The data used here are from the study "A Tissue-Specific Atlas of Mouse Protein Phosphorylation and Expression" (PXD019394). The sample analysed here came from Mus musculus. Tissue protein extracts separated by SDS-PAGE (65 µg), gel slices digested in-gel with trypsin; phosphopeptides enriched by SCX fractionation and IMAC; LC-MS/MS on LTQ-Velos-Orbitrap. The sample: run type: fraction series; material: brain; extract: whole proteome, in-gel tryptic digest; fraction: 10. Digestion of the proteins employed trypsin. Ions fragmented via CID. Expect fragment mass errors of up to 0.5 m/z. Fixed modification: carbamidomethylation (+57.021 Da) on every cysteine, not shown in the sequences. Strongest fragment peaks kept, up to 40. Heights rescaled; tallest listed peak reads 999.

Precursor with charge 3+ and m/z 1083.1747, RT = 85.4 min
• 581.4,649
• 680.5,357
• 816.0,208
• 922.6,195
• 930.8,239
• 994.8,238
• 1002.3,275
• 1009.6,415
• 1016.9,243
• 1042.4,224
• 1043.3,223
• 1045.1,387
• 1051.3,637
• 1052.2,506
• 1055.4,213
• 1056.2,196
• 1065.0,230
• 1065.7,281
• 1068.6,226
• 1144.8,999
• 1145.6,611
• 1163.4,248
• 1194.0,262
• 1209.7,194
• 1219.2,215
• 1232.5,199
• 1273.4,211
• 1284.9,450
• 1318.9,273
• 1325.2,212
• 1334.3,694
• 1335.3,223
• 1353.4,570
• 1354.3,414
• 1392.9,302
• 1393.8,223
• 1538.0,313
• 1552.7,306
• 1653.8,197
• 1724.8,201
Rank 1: LVENTEVECYDSLTACLLQSELVNYER (prob. 90%)
Molecular formula: C138H219N35O51S2; Error: -1.2 ppm; Bond coverage: 8 of 26; Protein: Tetratricopeptide repeat protein 9B (Ttc9b, Q9D6E4); Residues: 127-153; Species: Mus musculus; Precursor neutral mass: 3246.502 Da
Ion assignments:
• 581.4,649 [y4]
• 680.5,357 [y5]
• 816.0,208 [unassigned]
• 922.6,195 [y7]
• 930.8,239 [unassigned]
• 994.8,238 [unassigned]
• 1002.3,275 [unassigned]
• 1009.6,415 [y8]
• 1016.9,243 [unassigned]
• 1042.4,224 [unassigned]
• 1043.3,223 [unassigned]
• 1045.1,387 [unassigned]
• 1051.3,637 [unassigned]
• 1052.2,506 [unassigned]
• 1055.4,213 [unassigned]
• 1056.2,196 [unassigned]
• 1065.0,230 [unassigned]
• 1065.7,281 [unassigned]
• 1068.6,226 [unassigned]
• 1144.8,999 [unassigned]
• 1145.6,611 [unassigned]
• 1163.4,248 [b20++]
• 1194.0,262 [unassigned]
• 1209.7,194 [a10]
• 1219.2,215 [b21-H2O++]
• 1232.5,199 [y20++]
• 1273.4,211 [unassigned]
• 1284.9,450 [b22++]
• 1318.9,273 [unassigned]
• 1325.2,212 [b23-H2O++]
• 1334.3,694 [b23++]
• 1335.3,223 [unassigned]
• 1353.4,570 [unassigned]
• 1354.3,414 [unassigned]
• 1392.9,302 [unassigned]
• 1393.8,223 [unassigned]
• 1538.0,313 [unassigned]
• 1552.7,306 [b13]
• 1653.8,197 [b14]
• 1724.8,201 [b15]